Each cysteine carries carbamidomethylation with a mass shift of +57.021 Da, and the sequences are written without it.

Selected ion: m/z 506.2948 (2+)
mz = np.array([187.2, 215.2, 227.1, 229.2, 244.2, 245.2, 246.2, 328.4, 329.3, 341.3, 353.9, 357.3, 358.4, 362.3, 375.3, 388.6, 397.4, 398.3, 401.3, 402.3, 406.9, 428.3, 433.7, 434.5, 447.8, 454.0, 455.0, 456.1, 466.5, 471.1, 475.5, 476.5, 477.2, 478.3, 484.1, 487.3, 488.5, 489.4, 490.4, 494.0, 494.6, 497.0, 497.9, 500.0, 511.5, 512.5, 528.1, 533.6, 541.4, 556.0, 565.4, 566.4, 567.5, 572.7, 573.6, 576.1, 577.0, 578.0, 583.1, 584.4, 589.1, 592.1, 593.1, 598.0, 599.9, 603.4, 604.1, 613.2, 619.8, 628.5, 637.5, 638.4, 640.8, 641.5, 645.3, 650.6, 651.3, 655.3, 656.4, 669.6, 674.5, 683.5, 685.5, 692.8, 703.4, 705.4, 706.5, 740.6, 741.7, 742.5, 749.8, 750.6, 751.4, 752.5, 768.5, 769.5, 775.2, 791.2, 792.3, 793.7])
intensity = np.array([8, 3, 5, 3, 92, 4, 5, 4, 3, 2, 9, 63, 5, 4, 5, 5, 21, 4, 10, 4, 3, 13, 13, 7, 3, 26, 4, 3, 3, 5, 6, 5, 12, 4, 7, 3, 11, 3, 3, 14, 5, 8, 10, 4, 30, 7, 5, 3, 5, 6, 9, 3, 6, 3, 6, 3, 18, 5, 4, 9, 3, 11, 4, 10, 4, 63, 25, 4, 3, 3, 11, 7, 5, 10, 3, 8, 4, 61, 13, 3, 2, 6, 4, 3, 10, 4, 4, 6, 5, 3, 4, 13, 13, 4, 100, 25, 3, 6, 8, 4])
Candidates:
  QQTLLALPQ 85%
  other 15%
Elemental formula: C45H78N12O14
Monoisotopic mass: 1010.5760 Da
Order taken from the database: Q1-L4, P8-Q9
Peak assignments: {"b7": 768.5, "y2": 244.2, "y3": 357.3, "b6": 655.3, "b7 13C": 769.5, "b7-H2O": 750.6, "y4": 428.3, "b6 13C": 656.4, "y6-NH3 or b6-H2O": 637.5, "b5": 584.4, "y5": 541.4, "y2-NH3": 227.1, "a2": 229.2}

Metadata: Origin (species): Magallana gigas. Sample conditions: material: gill mitochondria; extract: phosphoprotein-enriched mitochondrial proteins. The proteins had been digested by trypsin. MS2 resolution: low (0.5 m/z tolerance).